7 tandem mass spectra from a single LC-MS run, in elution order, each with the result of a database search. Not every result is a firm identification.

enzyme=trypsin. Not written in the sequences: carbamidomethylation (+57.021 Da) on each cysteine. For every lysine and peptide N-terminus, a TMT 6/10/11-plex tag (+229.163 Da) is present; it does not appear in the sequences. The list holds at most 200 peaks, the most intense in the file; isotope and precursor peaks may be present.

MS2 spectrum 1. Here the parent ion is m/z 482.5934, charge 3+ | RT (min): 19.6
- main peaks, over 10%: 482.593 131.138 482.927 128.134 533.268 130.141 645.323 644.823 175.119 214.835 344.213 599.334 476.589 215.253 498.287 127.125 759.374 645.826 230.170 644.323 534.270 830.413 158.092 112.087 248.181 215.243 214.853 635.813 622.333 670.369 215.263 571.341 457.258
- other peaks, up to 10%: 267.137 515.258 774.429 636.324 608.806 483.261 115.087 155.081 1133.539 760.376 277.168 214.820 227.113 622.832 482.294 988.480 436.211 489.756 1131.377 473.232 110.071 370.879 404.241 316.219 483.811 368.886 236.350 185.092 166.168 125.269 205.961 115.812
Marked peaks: no ion series assigned
Match: unidentified

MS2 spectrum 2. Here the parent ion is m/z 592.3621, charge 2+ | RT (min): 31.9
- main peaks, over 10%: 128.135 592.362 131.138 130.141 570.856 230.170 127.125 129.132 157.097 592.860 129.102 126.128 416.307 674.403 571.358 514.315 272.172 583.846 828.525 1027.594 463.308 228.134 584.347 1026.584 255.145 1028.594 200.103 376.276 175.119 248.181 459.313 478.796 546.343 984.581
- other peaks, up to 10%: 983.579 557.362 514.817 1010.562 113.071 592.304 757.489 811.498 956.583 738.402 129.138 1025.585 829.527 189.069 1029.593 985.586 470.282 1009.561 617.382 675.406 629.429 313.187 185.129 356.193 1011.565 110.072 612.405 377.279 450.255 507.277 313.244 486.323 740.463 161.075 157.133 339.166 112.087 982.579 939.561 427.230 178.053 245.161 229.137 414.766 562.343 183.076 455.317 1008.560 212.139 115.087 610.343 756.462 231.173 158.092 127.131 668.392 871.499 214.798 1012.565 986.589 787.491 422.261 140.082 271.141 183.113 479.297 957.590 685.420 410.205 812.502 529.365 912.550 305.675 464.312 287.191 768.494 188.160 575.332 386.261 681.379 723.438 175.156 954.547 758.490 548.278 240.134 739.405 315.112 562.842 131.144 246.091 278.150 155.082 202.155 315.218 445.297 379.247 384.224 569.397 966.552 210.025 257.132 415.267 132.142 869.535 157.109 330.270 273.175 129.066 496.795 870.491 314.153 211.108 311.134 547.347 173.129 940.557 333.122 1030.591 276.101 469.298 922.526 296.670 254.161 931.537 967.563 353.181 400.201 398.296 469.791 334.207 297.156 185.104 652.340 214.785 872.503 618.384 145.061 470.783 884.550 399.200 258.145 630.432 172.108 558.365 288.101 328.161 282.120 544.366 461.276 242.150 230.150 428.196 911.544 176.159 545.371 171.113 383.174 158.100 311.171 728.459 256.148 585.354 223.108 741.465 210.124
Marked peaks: no ion series assigned
Match: no reliable match

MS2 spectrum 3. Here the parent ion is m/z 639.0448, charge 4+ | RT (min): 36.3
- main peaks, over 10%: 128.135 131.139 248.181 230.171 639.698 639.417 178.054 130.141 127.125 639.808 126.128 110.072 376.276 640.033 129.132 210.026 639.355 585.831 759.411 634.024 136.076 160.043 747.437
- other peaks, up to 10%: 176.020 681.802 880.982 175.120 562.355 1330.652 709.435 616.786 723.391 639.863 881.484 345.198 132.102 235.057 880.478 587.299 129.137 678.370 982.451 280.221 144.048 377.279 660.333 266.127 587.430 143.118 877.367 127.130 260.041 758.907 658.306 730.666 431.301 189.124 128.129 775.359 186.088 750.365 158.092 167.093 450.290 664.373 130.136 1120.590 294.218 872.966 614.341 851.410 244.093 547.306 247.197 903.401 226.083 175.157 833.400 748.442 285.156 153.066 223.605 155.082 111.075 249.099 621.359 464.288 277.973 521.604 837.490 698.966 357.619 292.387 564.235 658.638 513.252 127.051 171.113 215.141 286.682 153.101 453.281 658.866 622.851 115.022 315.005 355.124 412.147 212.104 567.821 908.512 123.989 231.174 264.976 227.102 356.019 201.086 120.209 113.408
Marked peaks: no ion series assigned
Match: no peptide assigned

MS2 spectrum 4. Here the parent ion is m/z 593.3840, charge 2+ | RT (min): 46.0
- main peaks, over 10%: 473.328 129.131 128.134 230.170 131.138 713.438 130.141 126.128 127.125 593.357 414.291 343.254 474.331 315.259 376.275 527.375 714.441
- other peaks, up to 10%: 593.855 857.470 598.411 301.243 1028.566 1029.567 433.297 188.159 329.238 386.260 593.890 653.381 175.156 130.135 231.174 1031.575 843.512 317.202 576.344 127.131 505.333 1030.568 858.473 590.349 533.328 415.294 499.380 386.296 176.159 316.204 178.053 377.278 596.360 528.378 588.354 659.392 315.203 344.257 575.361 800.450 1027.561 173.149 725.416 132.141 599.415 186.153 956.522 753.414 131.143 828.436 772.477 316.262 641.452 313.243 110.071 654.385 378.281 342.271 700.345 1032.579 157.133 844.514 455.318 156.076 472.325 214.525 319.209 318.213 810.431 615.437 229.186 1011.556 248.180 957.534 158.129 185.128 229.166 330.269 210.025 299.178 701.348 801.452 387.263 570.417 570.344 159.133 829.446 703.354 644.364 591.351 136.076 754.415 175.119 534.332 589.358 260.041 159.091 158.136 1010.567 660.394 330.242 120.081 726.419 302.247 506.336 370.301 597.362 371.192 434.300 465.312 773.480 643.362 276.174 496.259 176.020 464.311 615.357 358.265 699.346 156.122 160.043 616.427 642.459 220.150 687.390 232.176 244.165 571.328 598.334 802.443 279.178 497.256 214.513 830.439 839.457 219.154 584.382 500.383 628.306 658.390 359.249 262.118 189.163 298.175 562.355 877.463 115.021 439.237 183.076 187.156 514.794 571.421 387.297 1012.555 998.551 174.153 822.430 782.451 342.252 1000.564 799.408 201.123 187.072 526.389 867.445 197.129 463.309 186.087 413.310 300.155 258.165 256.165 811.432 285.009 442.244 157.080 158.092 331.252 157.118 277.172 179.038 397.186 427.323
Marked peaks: reporter ion at 126.128, reporter ion at 127.125, reporter ion at 127.131, reporter ion at 128.134, reporter ion at 129.131, reporter ion at 130.135, reporter ion at 130.141, reporter ion at 131.138, reporter ion at 131.143, reporter ion iso1 at 132.141, cleaved tag at 230.170, cleaved tag iso1 at 231.174, cleaved tag iso2 at 232.176, a(1) at 315.259, a(1) iso1 at 316.262, b(1) at 343.254, b(1) iso1 at 344.257, y(1)-H2O at 358.265, y(1)-NH3 at 359.249, y(1) at 376.275, y(1) iso1 at 377.278, y(1) iso2 at 378.281, a(2) at 386.296, a(2) iso1 at 387.297, b(2) at 414.291, b(2) iso1 at 415.294, y(2) at 433.297, y(2) iso1 at 434.300, a(3) at 499.380, a(3) iso1 at 500.383, b(3) at 527.375, b(3) iso1 at 528.378, p-H2O^2 at 584.382, y(4) at 659.392, y(4) iso1 at 660.394, y(5) at 772.477, y(5) iso1 at 773.480, y(6) at 843.512, y(6) iso1 at 844.514
Match: LAIPEGK (0.50); or something unlisted (0.50)
Another precursor seems to contribute: VGFGYGK, 2+, precursor 593.36. Ions: b(2) at 386.260, b(3) at 533.328, b(4) at 590.349, y(3) at 596.360, y(4) at 653.381, b(5) at 753.414, y(5) at 800.450, b(6) at 810.431, y(6) at 857.470

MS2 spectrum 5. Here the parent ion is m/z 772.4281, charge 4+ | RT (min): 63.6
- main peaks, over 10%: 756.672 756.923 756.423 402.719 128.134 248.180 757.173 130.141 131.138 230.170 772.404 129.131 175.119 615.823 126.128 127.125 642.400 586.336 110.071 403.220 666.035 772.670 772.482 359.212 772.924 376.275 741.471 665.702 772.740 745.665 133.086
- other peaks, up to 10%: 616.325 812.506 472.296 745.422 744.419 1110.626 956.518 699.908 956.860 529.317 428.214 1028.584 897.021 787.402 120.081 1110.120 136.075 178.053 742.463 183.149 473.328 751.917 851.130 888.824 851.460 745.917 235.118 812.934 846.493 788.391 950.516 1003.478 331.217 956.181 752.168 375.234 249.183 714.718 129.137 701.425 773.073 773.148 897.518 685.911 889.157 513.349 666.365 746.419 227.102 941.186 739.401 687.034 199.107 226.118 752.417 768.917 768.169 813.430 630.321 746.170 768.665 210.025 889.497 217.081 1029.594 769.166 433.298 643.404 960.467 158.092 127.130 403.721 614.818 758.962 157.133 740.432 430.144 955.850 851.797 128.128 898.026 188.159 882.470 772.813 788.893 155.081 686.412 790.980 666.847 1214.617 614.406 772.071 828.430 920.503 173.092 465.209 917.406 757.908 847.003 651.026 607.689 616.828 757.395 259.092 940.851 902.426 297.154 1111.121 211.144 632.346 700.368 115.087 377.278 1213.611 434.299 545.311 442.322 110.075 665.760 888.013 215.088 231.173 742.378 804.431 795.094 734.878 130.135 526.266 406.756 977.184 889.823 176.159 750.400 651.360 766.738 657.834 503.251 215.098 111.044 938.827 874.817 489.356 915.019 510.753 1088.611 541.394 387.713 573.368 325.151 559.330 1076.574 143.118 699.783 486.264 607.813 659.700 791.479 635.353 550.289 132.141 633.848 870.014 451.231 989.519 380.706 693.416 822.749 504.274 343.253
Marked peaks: reporter ion at 126.128, reporter ion at 127.125, reporter ion at 127.130, reporter ion at 128.128, reporter ion at 128.134, reporter ion at 129.131, reporter ion at 129.137, reporter ion at 130.135, reporter ion at 130.141, reporter ion at 131.138, reporter ion iso1 at 132.141, y(1)-NH3 at 158.092, y(1) at 175.119, cleaved tag at 230.170, cleaved tag iso1 at 231.173, a(1) at 331.217, b(1) at 359.212, y(3) at 375.234, y(7)^2 at 402.719, y(7)^2 iso1 at 403.220, y(7)^2 iso2 at 403.721, y(8)-H2O^2 at 451.231, b(2) at 472.296, y(4)-H2O at 486.264, y(4) at 504.274, y(9)^2 at 510.753, b(3) at 529.317, a(4) at 614.406, y(11)^2 at 615.823, y(11)^2 iso1 at 616.325, y(11)^2 iso2 at 616.828, b(4) at 642.400, b(4) iso1 at 643.404, y(12)-NH3^2 at 657.834, y(18)^3 at 687.034, b(11)^2 at 699.908, y(6)-NH3 at 700.368, b(5) at 741.471, p-CH4SO^4 at 756.423, p-CH4SO^4 iso1 at 756.672, p-CH4SO^4 iso2 at 756.923, p-CH4SO^4 iso3 at 757.173, p-NH3^4 at 768.169, y(7)-NH3 at 787.402, y(14)^2 at 788.391, y(14)^2 iso1 at 788.893, y(7) at 804.431, b(6) at 812.506, y(8)-NH3 at 902.426, b(15)-NH3^2 at 920.503, y(9)-NH3 at 1003.478, b(8) at 1028.584, b(8) iso1 at 1029.594, y(11)-NH3 at 1213.611, y(22)-NH3^2 at 1214.617
Match: ELGLVATDTLRLPM[Oxidation]TPITDSGRETVR (0.90)
PTMs: oxidation on M14 | Mass error: +6.1 ppm

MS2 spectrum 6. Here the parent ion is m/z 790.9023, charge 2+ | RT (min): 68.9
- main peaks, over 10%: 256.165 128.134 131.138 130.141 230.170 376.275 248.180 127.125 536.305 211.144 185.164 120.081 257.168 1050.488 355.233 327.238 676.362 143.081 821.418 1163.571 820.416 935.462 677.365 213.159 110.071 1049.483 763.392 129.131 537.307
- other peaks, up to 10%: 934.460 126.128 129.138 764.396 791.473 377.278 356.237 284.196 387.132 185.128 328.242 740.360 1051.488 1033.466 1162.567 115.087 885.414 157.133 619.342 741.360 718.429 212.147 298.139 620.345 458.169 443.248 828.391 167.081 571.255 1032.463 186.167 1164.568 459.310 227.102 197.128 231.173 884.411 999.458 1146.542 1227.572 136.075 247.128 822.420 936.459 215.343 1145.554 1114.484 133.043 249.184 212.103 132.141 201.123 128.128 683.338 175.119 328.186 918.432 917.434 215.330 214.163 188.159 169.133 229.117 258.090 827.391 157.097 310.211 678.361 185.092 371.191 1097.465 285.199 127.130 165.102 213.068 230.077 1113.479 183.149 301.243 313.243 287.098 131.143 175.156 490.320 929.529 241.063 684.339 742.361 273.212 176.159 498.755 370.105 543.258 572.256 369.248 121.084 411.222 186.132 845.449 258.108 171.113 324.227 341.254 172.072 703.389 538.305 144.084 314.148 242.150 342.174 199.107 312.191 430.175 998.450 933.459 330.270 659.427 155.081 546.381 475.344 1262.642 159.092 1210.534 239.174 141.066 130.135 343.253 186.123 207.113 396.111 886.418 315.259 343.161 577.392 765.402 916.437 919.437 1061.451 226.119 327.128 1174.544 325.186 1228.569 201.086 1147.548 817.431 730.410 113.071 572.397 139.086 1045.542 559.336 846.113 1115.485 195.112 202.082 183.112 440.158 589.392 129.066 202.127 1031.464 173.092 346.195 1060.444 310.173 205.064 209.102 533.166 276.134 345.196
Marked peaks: no ion series assigned
Match: no confident match

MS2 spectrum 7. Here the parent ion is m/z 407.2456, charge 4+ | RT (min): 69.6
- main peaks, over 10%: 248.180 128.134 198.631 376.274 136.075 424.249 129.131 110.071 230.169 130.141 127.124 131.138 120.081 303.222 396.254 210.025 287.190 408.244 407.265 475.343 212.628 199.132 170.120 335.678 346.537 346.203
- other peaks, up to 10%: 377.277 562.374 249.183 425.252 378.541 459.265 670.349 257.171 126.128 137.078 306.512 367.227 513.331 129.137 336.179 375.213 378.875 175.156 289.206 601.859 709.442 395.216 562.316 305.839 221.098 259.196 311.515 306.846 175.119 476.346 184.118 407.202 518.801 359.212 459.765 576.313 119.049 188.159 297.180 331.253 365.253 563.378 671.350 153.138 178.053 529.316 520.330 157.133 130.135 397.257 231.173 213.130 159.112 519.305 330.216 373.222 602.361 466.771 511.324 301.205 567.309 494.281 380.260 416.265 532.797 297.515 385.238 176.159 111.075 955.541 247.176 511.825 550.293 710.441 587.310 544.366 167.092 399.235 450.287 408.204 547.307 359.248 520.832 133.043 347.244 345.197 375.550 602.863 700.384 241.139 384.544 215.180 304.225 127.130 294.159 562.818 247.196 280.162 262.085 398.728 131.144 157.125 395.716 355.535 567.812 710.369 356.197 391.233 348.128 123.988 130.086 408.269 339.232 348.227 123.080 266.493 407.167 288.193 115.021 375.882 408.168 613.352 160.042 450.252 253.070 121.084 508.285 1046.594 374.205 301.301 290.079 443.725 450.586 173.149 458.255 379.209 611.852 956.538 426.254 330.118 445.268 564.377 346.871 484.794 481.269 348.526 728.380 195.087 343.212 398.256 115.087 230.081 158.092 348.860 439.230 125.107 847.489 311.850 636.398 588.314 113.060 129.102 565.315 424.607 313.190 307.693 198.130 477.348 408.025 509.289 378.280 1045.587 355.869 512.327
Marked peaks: no ion series assigned
Match: not identified